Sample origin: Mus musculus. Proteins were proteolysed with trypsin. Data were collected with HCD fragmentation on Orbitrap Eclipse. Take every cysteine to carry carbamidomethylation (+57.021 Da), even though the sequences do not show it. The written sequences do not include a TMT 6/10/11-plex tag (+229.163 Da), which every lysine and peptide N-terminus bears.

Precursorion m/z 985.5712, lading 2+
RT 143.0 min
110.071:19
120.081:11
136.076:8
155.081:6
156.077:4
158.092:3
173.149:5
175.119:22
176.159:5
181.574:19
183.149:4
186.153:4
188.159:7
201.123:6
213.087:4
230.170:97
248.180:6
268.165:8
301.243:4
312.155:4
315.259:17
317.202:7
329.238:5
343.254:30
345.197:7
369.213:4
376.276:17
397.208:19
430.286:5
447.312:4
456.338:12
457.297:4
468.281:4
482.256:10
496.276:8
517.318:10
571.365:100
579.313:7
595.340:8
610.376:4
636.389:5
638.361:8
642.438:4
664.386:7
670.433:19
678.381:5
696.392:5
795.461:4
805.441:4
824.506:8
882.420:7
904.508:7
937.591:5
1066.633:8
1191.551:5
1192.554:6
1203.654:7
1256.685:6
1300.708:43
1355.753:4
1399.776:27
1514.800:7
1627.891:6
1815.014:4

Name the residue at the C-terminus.
Arginine (R).

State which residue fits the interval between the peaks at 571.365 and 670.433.
A difference of 99.068 is observed; it matches valine (V), residue mass 99.068.

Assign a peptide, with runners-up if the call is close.
LLDVPGLEVTVVTTER (0.99)

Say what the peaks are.
m/z 155.08: PG internal
m/z 158.09: y1-NH3
m/z 175.12: y1
m/z 201.12: VT internal
m/z 230.17: cleaved tag
m/z 268.17: PGL internal
m/z 312.16: DVP internal
m/z 315.26: a1
m/z 343.25: b1
m/z 397.21: PGLE internal
m/z 456.34: b2
m/z 496.28: PGLEV internal
m/z 571.37: b3
m/z 642.44: a4
m/z 670.43: b4
m/z 805.44: y7
m/z 824.51: b6
m/z 904.51: y8
m/z 937.59: b7
m/z 1066.63: b8
m/z 1203.65: y11
m/z 1300.71: y12
m/z 1399.78: y13
m/z 1514.80: y14
m/z 1627.89: y15